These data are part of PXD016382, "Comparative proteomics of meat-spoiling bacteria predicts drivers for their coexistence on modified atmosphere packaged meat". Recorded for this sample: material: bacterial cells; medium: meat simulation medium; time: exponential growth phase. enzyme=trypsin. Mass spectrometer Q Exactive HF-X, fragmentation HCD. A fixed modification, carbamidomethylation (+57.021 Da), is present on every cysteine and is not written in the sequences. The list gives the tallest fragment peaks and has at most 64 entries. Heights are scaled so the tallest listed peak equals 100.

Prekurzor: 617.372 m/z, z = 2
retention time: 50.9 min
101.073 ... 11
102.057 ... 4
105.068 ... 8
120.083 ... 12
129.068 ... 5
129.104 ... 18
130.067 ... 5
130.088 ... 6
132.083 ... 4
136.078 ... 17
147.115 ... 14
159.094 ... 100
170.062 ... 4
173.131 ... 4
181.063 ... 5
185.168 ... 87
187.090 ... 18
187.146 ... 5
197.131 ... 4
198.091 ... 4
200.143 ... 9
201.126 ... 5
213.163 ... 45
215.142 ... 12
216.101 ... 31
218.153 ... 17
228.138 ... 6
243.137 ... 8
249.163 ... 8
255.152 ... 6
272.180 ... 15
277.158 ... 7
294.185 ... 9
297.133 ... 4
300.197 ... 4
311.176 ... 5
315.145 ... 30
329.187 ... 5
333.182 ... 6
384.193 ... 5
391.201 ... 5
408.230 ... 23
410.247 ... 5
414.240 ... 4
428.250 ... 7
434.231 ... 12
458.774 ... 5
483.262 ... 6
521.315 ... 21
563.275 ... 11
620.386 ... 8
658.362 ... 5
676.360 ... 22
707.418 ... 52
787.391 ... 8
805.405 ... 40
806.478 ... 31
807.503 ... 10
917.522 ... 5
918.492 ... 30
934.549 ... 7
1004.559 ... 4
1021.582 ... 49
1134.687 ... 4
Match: VLSQVSVINFK
Certainty: almost certain, 99%
Could also be: none in contention
Elemental formula: C57H96N14O16 | Calculated mass: 1232.7129 Da | Explained intensity: 50% | Cleavages seen: 8 of 10 | Source protein: Phosphotransacetylase (BTBSAS_100103, A0A291BVQ7) | Species: Brochothrix thermosphacta | Residues whose order the peaks leave open: V1-L2, Q4-V5
Ion assignments:
ion	m/z
a2	185.17
y6	707.42
y9	1021.58
b2	213.16
int(SQ)	216.10
y3	408.23
y4	521.32
y1-H2O	129.10
y1	147.12
immonium F	120.08
immonium Q	101.07
y2	294.19
int(QV-CO)	200.14
y5	620.39
y8	934.55
y2-NH3	277.16
y1-NH3	130.09
int(QV)	228.14
b4-H2O	410.25
y8-NH3	917.52
int(LSQ-H2O)	311.18
y8-H2O++	458.77
int(LS)	201.13
int(LSQ)	329.19
y3-NH3	391.20
int(SQ-H2O)	198.09
y9-NH3	1004.56
b3	300.20
int(QVSV)	414.24
int(LS-CO)	173.13
Probably co-isolated: GAWLELETDAK (2+, m/z 616.82): b2 129.07, y2 218.15, y3 333.18, y4 434.23, y5 563.28, y6 676.36, y7 805.41, y8 918.49